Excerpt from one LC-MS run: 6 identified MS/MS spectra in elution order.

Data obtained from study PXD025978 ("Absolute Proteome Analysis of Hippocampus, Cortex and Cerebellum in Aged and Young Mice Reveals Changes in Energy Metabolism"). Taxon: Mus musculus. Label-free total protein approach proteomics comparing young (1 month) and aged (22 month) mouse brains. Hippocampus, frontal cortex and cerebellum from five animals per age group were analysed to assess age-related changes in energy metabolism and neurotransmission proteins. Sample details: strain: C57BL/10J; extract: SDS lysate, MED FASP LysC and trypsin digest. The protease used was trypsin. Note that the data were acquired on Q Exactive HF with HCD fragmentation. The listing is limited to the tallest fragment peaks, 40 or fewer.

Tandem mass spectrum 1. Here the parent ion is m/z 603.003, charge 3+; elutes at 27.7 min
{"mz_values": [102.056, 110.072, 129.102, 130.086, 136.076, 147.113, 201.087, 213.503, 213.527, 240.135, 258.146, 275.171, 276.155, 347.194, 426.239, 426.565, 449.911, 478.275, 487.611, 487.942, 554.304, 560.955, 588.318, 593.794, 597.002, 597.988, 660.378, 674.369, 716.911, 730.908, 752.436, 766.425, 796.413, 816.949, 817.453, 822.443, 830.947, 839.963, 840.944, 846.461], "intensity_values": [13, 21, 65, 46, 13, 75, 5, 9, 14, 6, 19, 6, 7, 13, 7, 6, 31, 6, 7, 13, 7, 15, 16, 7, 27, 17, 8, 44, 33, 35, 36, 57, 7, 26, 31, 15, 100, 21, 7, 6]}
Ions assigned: imm. E 102.056, imm. H 110.072, y1-H2O 129.102, y1-NH3 130.086, y1 147.113, internal AE 201.087, b3-H2O 240.135, b3 258.146, y2 276.155, y3 347.194, precursor-H2O+++ 597.002, b13++ 674.369, b14++ 730.908, b15++ 766.425, b16-NH3++ 822.443, b16++ 830.947
Peptide: VTGVNRRELGHGALAEK
ID confidence: fairly confident, 90%
Alternative assignments: none
Modifications: none; Species: Mus musculus; Order taken from the database: V1-G3, V4-A13

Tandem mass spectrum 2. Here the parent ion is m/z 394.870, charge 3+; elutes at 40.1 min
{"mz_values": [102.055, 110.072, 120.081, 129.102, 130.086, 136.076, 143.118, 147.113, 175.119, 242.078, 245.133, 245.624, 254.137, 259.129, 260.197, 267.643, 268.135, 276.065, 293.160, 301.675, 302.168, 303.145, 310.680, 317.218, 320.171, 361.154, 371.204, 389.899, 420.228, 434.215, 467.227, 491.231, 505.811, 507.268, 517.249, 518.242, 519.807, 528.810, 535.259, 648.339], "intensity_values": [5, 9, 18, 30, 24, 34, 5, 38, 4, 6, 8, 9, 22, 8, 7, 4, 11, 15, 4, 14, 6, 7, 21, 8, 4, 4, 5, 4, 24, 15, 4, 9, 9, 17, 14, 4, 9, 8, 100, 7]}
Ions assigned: y1-H2O 129.102, y1-NH3 130.086, imm. Y 136.076, y1 147.113, b4-H2O++ 259.129, y2 260.197, b4++ 268.135, internal DCG 276.065, b2-NH3 303.145, y3 317.218, b2 320.171, y4 420.228, b3 434.215, a4 507.268, b4-H2O 517.249, b4-NH3 518.242, b4 535.259
Peptide: YRNTLDCGLK
ID confidence: confident, 99%
Alternative assignments: none
Modifications: none; Species: Mus musculus; Order taken from the database: Y1-R2, L5-D6

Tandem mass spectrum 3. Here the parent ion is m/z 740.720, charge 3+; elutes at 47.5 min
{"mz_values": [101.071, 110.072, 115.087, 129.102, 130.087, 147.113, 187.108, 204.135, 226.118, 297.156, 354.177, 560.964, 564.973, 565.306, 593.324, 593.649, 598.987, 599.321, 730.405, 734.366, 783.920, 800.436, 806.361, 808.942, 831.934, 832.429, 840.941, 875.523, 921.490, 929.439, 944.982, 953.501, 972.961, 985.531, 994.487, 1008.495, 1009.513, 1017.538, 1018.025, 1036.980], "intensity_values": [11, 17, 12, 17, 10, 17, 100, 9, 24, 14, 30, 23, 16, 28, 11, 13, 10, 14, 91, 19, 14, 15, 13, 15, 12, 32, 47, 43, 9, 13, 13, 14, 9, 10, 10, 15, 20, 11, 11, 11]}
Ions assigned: a1 101.071, imm. H 110.072, y2 187.108, y3-H2O 297.156, internal PQQ 354.177, b14++ 783.920, b15-H2O++ 831.934, b15-NH3++ 832.429, b15++ 840.941, b8 875.523, b17-NH3++ 944.982, b17++ 953.501
Peptide: QRIGLLGHPPHM[Oxidation]NVNPQQPA
ID confidence: fairly confident, 90%
Alternative assignments: none
Modifications: oxidation on M12; Species: Mus musculus; Order taken from the database: Q1-H8, P9-V14, P16-Q17, P19-A20

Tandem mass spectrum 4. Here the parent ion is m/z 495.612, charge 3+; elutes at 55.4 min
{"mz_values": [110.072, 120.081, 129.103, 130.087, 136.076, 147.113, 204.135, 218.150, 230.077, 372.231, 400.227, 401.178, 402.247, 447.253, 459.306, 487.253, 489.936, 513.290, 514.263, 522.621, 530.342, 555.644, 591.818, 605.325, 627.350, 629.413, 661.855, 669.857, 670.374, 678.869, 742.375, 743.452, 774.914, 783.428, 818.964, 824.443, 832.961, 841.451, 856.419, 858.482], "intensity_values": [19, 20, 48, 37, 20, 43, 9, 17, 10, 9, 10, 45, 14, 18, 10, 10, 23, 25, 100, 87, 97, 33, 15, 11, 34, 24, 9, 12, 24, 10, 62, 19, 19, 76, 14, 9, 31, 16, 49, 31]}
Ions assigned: y6++ 372.231, y3 402.247, precursor-NH3+++ 489.936, b5 627.350, b6 742.375, y6 743.452, y7-NH3 841.451, y7 858.482
Peptide: TQRIQDDIINLR
ID confidence: fairly confident, 90%
Alternative assignments: none
Modifications: none; Species: Mus musculus; Order taken from the database: T1-Q5, D7-I9, N10-R12

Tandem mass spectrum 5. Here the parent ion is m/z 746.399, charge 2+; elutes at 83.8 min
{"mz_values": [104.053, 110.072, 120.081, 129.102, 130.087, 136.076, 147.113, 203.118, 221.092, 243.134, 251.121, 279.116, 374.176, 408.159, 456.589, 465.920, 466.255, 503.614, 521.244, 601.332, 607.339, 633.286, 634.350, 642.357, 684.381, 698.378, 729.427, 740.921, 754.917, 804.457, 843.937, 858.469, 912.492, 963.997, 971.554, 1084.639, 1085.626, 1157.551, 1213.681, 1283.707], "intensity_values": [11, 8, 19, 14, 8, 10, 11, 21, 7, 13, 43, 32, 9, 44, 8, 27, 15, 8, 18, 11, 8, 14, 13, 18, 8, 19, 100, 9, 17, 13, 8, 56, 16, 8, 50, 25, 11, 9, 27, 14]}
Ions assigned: imm. M 104.053, imm. F 120.081, y1-H2O 129.102, y1-NH3 130.087, y1 147.113, internal EL 243.134, a2 251.121, b2 279.116, internal MEL 374.176, b3 408.159, b4 521.244, y10++ 607.339, y6 729.427, y7 858.469, y8 971.554, y9 1084.639, y10 1213.681
Peptide: FMELLEPLSERK
ID confidence: confident, 99%
Alternative assignments: none
Modifications: none; Species: Mus musculus; Order taken from the database: F1-M2, P7-R11

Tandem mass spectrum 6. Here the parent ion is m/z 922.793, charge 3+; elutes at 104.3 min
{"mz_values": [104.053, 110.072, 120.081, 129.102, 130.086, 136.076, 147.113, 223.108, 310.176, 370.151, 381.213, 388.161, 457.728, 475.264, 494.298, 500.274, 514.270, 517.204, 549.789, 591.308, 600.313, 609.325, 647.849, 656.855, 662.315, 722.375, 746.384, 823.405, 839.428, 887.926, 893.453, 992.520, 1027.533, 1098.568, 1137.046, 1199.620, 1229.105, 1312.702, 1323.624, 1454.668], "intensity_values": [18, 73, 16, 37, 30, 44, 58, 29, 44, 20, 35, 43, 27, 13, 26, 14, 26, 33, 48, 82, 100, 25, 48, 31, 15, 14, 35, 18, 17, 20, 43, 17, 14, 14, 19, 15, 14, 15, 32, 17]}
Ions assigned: imm. M 104.053, imm. H 110.072, imm. F 120.081, y1-H2O 129.102, y1-NH3 130.086, imm. Y 136.076, y1 147.113, a2 223.108, y2 310.176, b3-H2O 370.151, y3 381.213, b3 388.161, b8++ 457.728, y4 494.298, b9++ 514.270, b4 517.204, b10++ 549.789, b11++ 600.313, y5 609.325, b12-H2O++ 647.849, b12++ 656.855, y11++ 662.315, b13++ 722.375, y6 746.384, b15++ 823.405, y22+++ 839.428, b16++ 887.926, y7 893.453, y8 992.520, b9 1027.533, b10 1098.568, b20++ 1137.046, b11 1199.620, b22++ 1229.105, b12 1312.702, y11 1323.624, y12 1454.668
Peptide: SYHEIGRAIATLMSDEVFHDIAYK
ID confidence: confident, 99%
Alternative assignments: none
Modifications: none; Species: Mus musculus; Order taken from the database: S1-Y2, I5-A8, S14-D15